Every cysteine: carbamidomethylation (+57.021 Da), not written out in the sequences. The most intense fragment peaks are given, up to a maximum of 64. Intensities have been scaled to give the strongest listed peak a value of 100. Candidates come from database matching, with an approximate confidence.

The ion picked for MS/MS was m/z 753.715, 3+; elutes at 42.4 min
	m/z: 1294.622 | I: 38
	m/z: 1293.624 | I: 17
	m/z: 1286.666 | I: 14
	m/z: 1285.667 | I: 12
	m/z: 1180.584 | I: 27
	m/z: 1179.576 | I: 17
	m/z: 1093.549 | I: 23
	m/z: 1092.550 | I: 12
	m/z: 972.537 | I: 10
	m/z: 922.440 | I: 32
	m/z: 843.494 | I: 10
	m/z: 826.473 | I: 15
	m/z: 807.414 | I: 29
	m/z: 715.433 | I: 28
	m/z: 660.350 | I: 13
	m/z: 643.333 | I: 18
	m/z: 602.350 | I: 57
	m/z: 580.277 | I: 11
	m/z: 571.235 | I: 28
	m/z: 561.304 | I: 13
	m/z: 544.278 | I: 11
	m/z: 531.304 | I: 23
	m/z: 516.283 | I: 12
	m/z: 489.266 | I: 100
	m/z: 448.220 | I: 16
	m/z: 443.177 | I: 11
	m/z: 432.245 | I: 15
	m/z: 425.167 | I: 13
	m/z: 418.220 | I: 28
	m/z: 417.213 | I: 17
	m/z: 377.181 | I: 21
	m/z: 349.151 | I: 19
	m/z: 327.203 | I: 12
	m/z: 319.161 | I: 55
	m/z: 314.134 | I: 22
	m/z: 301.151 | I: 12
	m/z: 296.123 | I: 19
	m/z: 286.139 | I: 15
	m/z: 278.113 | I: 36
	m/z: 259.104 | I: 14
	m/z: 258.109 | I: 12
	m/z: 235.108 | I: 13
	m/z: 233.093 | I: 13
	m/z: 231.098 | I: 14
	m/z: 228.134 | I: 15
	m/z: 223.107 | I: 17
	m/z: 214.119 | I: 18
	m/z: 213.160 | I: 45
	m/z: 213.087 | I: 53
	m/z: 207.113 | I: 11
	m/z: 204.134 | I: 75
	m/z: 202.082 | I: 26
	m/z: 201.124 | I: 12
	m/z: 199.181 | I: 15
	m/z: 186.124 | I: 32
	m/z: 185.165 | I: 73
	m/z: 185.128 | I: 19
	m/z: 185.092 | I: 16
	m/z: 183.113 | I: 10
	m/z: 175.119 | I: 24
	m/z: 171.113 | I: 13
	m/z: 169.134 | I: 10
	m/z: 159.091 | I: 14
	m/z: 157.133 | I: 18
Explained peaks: a2+ = 157.133, b2+ = 185.128, y2-H2O+ = 186.124, y2+ = 204.134, int. GLD = 286.139, int. PDT-H2O = 296.123, y3-H2O+ = 301.151, int. PDT = 314.134, y3+ = 319.161, int. AYN = 349.151, int. YNV = 377.181, y4+ = 432.245, int. PDTE = 443.177, int. AYNV = 448.220, y5+ = 489.266, b5-NH3+ = 544.278, b5+ = 561.304, int. PDTEQ = 571.235, y6+ = 602.350, y12++ = 643.333, y7+ = 715.433, y8-NH3+ = 826.473, y8+ = 843.494, y9+ = 972.537, y12+ = 1285.667, y12+ isotope = 1286.666
Candidate: LAYNVYSYPDTEQLIGLDGK, confident
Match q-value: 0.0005
Order not shown by the fragments: L1-A2, Y3-V5, Y6-Y8, P9-T11, G19-K20
Likely co-fragmented peptide: VLNSGLDFELGWR/2 at m/z 753.39, with y1+ = 175.119, b2+ = 213.160, b3+ = 327.203, y3+ = 418.220, y4+ = 531.304, y5+ = 660.350, y6+ = 807.414, y7+ = 922.440, y9+ = 1092.550, y10+ = 1179.576, y11+ = 1293.624

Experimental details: Protease: trypsin. The fragmentation method was HCD, and the measurements were made on Q Exactive.